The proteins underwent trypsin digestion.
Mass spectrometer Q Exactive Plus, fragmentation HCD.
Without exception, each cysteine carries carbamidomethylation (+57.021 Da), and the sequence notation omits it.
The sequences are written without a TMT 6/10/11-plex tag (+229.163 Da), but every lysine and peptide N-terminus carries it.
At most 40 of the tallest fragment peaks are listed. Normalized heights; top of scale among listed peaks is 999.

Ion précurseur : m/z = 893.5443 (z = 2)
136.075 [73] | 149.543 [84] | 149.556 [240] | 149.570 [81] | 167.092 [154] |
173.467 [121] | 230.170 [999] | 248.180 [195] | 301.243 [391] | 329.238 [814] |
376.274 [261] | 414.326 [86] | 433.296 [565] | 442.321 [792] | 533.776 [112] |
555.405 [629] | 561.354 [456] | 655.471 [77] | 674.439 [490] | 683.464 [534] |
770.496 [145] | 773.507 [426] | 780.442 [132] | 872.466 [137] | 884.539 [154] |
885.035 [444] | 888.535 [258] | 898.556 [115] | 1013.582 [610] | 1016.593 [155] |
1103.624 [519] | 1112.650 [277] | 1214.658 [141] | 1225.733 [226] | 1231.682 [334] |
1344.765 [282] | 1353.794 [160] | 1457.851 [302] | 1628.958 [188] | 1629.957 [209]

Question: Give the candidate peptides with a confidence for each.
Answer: VLLQSQDVLQGK
Posterior probability: 99%

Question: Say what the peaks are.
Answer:
mz,ion
230.170,whole tag
329.238,b1
442.321,b2
555.405,b3
1013.582,b7
433.296,y2
683.464,b4
1103.624,y8
674.439,y4
561.354,y3
885.035,parent-NH3++
773.507,y5
301.243,a1
1231.682,y9
1457.851,y11
1344.765,y10
1112.650,b8
376.274,y1
888.535,y6
1225.733,b9
1353.794,b10
1016.593,y7
884.539,parent-H2O++
770.496,b5
1214.658,y9-NH3
898.556,b6
414.326,a2
655.471,a4